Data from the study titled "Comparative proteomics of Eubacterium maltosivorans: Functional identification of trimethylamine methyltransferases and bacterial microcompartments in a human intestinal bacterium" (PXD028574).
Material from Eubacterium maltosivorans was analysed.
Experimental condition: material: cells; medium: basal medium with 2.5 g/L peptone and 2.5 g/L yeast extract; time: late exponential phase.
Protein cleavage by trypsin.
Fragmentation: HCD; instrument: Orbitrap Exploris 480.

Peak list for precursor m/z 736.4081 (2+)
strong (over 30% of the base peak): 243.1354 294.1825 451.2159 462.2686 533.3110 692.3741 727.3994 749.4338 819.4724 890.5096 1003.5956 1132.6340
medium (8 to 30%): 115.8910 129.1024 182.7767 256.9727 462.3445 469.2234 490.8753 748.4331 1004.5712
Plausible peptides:
1) EPIEIAASKAPAFK (99%)
Precursor mass error: -4.5 ppm
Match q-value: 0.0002
Protein match: HU family DNA-binding protein (CPZ25_009200, A0A4P9C9X5)
Taxon: Eubacterium maltosivorans
Measured neutral mass: 1470.802 Da
What each peak is: y2 (294.1825); y4 (462.2686); y5 (533.3110); y7 (748.4331); y8 (819.4724); y9 (890.5096); y10 (1003.5956); y11 (1132.6340); b4 (469.2234); y1-H2O (129.1024); b4-H2O (451.2159); p-H2O++ (727.3994); int(IE) (243.1354)